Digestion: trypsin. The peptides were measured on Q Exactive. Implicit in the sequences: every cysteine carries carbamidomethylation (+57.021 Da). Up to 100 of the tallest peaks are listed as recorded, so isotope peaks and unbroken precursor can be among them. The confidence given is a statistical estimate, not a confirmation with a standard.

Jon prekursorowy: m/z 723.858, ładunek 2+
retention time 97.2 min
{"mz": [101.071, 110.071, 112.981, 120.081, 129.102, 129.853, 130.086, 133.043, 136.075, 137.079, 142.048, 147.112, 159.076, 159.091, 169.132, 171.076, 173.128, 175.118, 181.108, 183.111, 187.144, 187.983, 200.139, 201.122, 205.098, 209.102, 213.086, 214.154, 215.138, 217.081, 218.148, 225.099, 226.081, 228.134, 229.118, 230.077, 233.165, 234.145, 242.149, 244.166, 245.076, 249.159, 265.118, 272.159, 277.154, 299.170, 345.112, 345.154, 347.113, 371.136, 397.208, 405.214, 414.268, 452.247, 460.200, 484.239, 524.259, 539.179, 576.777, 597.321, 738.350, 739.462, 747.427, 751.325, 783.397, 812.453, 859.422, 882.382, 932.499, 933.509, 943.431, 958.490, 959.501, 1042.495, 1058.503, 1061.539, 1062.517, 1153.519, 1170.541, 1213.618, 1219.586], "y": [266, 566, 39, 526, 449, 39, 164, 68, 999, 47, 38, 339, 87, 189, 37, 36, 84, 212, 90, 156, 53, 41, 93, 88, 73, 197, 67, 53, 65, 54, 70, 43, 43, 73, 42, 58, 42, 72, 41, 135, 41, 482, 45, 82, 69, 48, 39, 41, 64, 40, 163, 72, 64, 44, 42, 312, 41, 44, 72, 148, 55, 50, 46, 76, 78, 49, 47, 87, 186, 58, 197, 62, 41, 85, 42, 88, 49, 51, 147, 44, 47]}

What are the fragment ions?
Imm-Y 136.075, a_2 249.159, y_1-H2O 129.102, y_1 147.112, y_4 484.239, Imm-Q 101.071, y_7 943.431, Imm-W 159.091, y_1-NH3 130.086, y_3 397.208, y_5 597.321, y_9 1170.541, y_8 1042.495, y_6 783.397, y_2 234.145, b_3 405.214, y_9-H2O++ 576.777, b_2 277.154, Imm-C(cam) 133.043, y_9-NH3 1153.519, y_5++ 299.170, Imm-Y iso1 137.079, internal-CWI 460.200

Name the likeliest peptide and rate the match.
1) YIQVCWISYSK | 99%

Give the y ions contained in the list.
y1, y2, y3, y4, y5, y6, y7, y8 and y9.